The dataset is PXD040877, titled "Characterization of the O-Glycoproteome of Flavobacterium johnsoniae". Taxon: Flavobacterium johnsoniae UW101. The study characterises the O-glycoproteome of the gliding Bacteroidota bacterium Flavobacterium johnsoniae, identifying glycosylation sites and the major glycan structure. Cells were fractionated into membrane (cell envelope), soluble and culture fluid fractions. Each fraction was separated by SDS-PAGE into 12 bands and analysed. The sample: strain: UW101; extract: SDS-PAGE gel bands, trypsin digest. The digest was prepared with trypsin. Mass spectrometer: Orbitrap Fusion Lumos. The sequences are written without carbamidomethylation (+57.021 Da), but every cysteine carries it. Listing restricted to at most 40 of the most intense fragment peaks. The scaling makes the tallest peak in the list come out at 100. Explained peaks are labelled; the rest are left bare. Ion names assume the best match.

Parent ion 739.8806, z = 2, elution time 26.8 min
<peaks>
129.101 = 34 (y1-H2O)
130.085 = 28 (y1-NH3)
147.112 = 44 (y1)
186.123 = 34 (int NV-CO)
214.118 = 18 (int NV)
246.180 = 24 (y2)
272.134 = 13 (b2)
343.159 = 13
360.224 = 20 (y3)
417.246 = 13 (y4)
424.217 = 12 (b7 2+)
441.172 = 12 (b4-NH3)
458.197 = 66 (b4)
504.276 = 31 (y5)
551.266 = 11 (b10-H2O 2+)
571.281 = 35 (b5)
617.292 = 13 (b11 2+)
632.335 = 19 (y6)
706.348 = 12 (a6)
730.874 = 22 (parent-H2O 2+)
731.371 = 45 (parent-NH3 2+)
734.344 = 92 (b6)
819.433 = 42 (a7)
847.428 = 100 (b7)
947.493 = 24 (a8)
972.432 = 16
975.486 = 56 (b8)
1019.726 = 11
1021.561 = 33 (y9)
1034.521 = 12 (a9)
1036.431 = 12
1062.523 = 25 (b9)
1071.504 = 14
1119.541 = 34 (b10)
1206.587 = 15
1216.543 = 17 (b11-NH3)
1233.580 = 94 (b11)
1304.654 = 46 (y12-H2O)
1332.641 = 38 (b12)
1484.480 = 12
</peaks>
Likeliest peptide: RDADLYIQSGNVK
Match probability: 99%
Molecular formula: C63H103N19O22; Calculated mass: 1477.7525 Da; Mass error: -4.0 ppm; Intensity explained: 92%; Bond coverage: 10 of 12; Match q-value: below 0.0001; Protein: Ribosomal large subunit pseudouridine synthase B (Fjoh_1384, A5FK52); Location: 85-97; Taxon: Flavobacterium johnsoniae; Observed mass: 1477.747 Da